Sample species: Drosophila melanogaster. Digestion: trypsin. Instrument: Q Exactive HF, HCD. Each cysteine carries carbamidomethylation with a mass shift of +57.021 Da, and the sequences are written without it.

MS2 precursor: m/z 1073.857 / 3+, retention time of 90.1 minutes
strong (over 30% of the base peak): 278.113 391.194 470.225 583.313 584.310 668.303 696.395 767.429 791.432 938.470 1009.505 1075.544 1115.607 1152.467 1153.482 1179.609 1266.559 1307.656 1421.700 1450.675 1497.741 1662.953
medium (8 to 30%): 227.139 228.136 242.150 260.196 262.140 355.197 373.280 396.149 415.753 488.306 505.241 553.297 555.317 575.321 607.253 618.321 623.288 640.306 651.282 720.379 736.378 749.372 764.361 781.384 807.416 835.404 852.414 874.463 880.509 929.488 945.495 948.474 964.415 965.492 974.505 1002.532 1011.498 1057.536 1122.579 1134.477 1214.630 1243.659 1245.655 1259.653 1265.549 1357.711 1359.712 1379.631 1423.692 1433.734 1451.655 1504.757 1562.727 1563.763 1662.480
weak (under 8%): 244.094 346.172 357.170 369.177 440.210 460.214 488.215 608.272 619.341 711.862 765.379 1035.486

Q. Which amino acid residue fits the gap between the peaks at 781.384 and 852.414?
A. The spacing comes out at 71.030. That corresponds to alanine (A), residue mass 71.037.

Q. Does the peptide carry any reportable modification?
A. Reportable modification: yes; oxidation on M23.

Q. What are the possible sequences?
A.
1. YNLNYIALDGTIGCMVNGAGLAM(+15.99)ATMDIIK, probability 0.90
2. YNLNYIALDGTIGCMVNGAGLAMATM(+15.99)DIIK, probability 0.05
Localization is not certain.

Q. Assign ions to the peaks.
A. 260.196 y2; 373.280 y3; 488.306 y4; 619.341 y5; 791.432 y7; 938.470 y8; 1009.505 y9; 1122.579 y10; 1179.609 y11; 1307.656 y13; 1421.700 y14; 278.113 b2; 391.194 b3; 505.241 b4; 668.303 b5; 781.384 b6; 852.414 b7; 965.492 b8; 874.463 y8-CH4SO; 1115.607 y11-CH4SO; 1243.659 y13-CH4SO; 1357.711 y14-CH4SO; 488.215 b4-NH3; 651.282 b5-NH3; 764.361 b6-NH3; 835.404 b7-NH3; 948.474 b8-NH3; 640.306 a5; 242.150 internal-AGL

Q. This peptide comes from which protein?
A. Succinate--CoA ligase [ADP-forming] subunit beta, mitochondrial (ScsbetaA, Q95U38), residues 293 to 322.

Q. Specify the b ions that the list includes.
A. b2, b3, b4, b5, b6, b7 and b8.

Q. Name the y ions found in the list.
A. y2, y3, y4, y5, y7, y8, y9, y10, y11, y13 and y14.

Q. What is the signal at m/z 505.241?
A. The signal at m/z 505.241 corresponds to b4, namely the first 4 residues (YNLN), charge 1+.